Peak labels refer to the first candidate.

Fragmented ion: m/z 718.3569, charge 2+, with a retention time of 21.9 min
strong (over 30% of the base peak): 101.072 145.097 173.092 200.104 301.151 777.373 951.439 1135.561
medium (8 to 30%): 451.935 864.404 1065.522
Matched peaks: 101.072 = imm. Q | 145.097 = a2+ | 173.092 = b2+ | 200.104 = int AQ | 301.151 = b3+ | 777.373 = y8+ | 864.404 = y9+ | 951.439 = y10+ | 1135.561 = y12+
Putative IDs:
* TAQALSSGAGSQETK: 90%
PTMs: none; Error: +2.9 ppm; Cleavages seen: 5 of 14; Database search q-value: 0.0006; Source protein: Serine/threonine-protein kinase OSR1 (OXSR1, A0A9L0T0B6); Protein's organism: Equus caballus; Precursor neutral mass: 1434.699 Da

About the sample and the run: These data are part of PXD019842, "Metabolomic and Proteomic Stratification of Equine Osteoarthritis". Organism of origin: Equus caballus. Sample details: material: synovial fluid; extract: ProteoMiner depleted. Digestion was done with trypsin. Instrument = Q Exactive.